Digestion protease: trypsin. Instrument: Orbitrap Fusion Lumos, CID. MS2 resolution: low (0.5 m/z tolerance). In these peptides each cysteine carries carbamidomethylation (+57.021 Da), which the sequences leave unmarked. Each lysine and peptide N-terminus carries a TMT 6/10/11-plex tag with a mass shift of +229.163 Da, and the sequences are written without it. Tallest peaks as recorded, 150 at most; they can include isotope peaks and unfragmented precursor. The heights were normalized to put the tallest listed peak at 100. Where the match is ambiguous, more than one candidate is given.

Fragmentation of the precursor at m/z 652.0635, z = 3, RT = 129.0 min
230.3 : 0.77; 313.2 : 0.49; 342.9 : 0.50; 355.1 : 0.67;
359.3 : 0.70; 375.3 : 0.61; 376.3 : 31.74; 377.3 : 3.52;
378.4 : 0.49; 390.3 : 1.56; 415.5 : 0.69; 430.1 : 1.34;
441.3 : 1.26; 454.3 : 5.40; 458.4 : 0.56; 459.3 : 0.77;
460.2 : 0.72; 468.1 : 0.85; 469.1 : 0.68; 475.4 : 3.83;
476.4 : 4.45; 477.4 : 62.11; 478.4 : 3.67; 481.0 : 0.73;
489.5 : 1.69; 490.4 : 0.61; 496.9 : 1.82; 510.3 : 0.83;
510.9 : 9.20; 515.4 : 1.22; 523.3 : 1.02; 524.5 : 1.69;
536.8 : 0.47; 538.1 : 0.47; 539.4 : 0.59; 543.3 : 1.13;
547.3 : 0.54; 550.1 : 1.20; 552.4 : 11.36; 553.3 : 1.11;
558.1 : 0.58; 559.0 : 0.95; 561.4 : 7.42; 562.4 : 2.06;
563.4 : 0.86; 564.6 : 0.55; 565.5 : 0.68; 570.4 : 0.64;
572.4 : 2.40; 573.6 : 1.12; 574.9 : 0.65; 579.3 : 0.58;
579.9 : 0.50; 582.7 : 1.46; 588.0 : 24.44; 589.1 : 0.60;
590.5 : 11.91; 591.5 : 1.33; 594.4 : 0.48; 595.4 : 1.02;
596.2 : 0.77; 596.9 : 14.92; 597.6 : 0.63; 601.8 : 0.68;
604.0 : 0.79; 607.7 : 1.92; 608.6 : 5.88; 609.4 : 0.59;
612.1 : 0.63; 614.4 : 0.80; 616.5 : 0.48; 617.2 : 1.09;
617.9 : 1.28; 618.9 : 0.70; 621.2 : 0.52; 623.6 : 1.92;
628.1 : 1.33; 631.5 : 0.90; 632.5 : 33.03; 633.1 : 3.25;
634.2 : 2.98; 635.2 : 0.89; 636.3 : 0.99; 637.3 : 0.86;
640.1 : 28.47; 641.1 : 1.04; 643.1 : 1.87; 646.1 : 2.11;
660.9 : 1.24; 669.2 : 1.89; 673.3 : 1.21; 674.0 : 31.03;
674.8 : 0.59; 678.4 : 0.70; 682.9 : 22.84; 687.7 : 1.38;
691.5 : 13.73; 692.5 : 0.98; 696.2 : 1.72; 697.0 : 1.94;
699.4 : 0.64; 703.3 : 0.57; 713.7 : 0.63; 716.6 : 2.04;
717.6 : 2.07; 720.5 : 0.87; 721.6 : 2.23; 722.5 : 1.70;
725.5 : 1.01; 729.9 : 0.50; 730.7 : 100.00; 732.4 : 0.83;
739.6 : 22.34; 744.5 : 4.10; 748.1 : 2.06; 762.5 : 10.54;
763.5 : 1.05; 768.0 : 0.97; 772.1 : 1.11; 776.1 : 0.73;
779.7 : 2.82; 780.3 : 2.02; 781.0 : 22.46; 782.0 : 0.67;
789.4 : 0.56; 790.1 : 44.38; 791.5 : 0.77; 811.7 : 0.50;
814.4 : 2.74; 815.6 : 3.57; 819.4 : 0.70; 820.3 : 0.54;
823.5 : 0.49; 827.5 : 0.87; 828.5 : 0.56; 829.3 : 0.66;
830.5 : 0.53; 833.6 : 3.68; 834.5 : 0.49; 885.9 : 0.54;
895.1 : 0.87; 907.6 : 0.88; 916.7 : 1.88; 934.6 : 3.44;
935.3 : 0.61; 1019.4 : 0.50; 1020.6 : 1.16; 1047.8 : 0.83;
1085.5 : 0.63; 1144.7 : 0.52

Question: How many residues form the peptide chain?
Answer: Peptide length = 14 residues.

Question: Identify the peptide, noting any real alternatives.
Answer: EVHLAQLTAATLTK
Probability correct: 99%

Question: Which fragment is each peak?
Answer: y1 = 376.3, y2 = 477.4, y3 = 590.5, y4 = 691.5, y5 = 762.5, y6 = 833.6, y7 = 934.6, b6²⁺ = 454.3, b7²⁺ = 510.9, b8²⁺ = 561.4, b9²⁺ = 596.9, b10²⁺ = 632.5, b11²⁺ = 682.9, b12²⁺ = 739.6, b13²⁺ = 790.1, y3-H2O = 572.4, y5-H2O = 744.5, y6-H2O = 815.6, b8-H2O²⁺ = 552.4, b9-H2O²⁺ = 588.0, b11-H2O²⁺ = 674.0, b12-H2O²⁺ = 730.7, b13-H2O²⁺ = 781.0, p-H2O³⁺ = 646.1, y1 iso1 = 377.3, y2 iso1 = 478.4, y3-H2O iso1 = 573.6, y3 iso1 = 591.5, y4 iso1 = 692.5, y5 iso1 = 763.5, y6 iso1 = 834.5

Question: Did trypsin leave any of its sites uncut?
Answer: The peptide contains none.